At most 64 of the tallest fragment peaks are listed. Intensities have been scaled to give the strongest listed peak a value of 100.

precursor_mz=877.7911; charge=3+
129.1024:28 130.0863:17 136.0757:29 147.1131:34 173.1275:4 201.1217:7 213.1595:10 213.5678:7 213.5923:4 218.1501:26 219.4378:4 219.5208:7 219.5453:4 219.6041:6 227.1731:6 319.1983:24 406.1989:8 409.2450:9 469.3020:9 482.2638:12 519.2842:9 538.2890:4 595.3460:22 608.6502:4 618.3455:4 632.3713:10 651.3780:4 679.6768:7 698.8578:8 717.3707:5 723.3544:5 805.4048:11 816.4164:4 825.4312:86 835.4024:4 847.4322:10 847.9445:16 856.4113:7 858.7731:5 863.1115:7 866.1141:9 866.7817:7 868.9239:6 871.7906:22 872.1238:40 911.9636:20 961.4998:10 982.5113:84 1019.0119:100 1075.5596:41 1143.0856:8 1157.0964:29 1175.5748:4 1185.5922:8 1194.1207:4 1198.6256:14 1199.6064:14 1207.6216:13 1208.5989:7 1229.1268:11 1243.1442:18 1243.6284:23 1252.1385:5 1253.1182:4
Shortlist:
- IHAREIFDSRGNPTVEVDLYTAK | secure
Modified residues: none
Chemical formula: C116H183N33O37
Intensity explained: 69%
Backbone bonds with an ion: 10 of 22
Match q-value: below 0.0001
Residues whose order the peaks leave open: I1-D8, S9-N12, P13-T14, V15-E16
Peak assignments: y1-H2O at 129.10 | y1-NH3 at 130.09 | Imm-Y at 136.08 | y1 at 147.11 | y2-NH3 at 201.12 | y2 at 218.15 | y3 at 319.20 | y4 at 482.26 | y9^2 at 519.28 | y5 at 595.35 | b12^2 at 698.86 | y15-H2O^2 at 816.42 | y15^2 at 825.43 | p-H2O^3 at 871.79 | p-NH3^3 at 872.12 | b16^2 at 911.96 | b17^2 at 961.50 | b8 at 982.51 | b18^2 at 1019.01 | b19^2 at 1075.56 | b20^2 at 1157.10 | b21^2 at 1207.62 | b22^2 at 1243.14

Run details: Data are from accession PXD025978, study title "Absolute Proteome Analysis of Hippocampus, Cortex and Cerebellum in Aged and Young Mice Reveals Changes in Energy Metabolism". In terms of species, the sample is from Mus musculus. Experimental condition: strain: C57BL/10J; extract: SDS lysate, MED FASP LysC and trypsin digest. Protein digestion was performed with trypsin. Recorded with HCD fragmentation (instrument: Q Exactive HF).